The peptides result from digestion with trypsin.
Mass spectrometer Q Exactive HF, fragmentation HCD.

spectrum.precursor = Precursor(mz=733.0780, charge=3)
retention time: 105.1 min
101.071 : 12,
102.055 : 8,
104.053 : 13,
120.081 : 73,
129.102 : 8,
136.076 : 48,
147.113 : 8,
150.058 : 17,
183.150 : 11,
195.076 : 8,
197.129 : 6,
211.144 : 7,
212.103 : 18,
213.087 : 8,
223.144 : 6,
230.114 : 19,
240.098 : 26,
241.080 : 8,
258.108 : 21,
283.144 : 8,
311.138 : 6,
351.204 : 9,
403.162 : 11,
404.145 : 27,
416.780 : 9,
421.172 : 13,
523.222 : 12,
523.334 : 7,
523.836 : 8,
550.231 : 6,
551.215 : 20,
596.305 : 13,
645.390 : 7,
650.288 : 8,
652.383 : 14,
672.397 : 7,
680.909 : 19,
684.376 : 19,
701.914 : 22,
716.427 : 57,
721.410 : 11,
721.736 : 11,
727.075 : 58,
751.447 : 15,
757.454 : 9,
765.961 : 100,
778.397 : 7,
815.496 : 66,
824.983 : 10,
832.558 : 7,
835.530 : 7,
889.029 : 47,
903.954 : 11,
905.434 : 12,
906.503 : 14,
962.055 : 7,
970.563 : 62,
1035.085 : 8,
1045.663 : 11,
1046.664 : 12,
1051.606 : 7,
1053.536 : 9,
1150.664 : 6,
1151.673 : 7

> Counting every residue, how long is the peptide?
The peptide is 18 residues long.

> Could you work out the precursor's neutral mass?
Subtract 1.00728 from the m/z and multiply the result by 3: 2196.212 Da.

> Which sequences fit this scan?
QEYFVVAATLQDIIRRFK - 99%

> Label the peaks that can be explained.
y1+ 147.113, y6+ 832.558, y6++ 416.780, y10++ 645.390, y11++ 680.909, y12++ 716.427, y13++ 765.961, y14++ 815.496, y15++ 889.029, y16++ 970.563, y17++ 1035.085, b2+ 258.108, b3+ 421.172, y1-H2O+ 129.102, y11-NH3++ 672.397, y13-NH3++ 757.454, y16-NH3++ 962.055, b2-H2O+ 240.098, b2-NH3+ 241.080, b3-H2O+ 403.162, b3-NH3+ 404.145, b4-H2O+ 550.231, b4-NH3+ 551.215, b5-NH3+ 650.288, a1+ 101.071, a2+ 230.114, precursor-H2O+++ 727.075, internal YF-CO 283.144, internal YF 311.138, immonium E 102.055, immonium F 120.081, immonium Y 136.076

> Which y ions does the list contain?
y1, y6, y10, y11, y12, y13, y14, y15, y16 and y17.

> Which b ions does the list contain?
b2 and b3.

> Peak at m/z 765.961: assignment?
The ion observed at m/z 765.961 is y13++. It represents the last 13 residues (VAATLQDIIRRFK), charge 2+.

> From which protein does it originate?
Glycogen phosphorylase, muscle form (Pygm, Q9WUB3), residues 296 to 313; number of other genes with the same peptide: 2.